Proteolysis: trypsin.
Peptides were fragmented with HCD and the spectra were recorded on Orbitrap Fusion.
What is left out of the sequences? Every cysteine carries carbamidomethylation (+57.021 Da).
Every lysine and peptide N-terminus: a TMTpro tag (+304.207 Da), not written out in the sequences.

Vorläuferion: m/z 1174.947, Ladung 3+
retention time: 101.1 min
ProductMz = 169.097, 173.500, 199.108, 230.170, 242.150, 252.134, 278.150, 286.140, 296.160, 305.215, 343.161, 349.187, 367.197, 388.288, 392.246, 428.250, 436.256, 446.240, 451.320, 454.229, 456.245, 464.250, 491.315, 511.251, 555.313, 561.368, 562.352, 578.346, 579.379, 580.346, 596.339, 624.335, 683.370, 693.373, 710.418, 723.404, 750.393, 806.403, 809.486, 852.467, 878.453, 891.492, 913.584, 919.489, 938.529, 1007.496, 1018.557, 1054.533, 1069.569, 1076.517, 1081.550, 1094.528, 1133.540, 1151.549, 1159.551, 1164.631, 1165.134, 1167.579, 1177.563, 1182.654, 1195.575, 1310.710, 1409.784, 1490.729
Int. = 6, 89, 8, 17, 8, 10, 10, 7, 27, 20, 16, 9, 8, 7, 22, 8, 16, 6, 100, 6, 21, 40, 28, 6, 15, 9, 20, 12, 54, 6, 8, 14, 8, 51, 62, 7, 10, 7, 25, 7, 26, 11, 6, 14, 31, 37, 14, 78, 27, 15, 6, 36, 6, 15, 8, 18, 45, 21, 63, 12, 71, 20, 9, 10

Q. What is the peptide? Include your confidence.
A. SVSDGQESTPPTPAPTSGIVGALMEVMQK - near certain

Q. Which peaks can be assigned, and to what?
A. 451.320 -> y1, 1195.575 -> b9, 1177.563 -> b9-H2O, 710.418 -> y3, 579.379 -> y2, 693.373 -> b4, 1165.134 -> y20 2+ isotope, 464.250 -> int PPTPA, 1007.496 -> b7, 1094.528 -> b8, 938.529 -> y5, 491.315 -> b2, 296.160 -> int TPP, 1069.569 -> y6, 878.453 -> b6, 809.486 -> y4, 392.246 -> b1, 1167.579 -> a9, 456.245 -> int PTSGI, 305.215 -> whole tag, 562.352 -> y2-NH3, 1310.710 -> y9, 1164.631 -> y20 2+, 343.161 -> int PTSG, 1076.517 -> b8-H2O, 555.313 -> int PTSGIV, 578.346 -> b3, 1182.654 -> y7, 750.393 -> b5, 1490.729 -> b12, 278.150 -> int TPP-H2O, 1409.784 -> y10, 561.368 -> y2-H2O, 199.108 -> int TP, 242.150 -> int GAL, 367.197 -> int PTPA, 286.140 -> int STP, 169.097 -> int PA, 511.251 -> int PAPTSG, 454.229 -> int PAPTS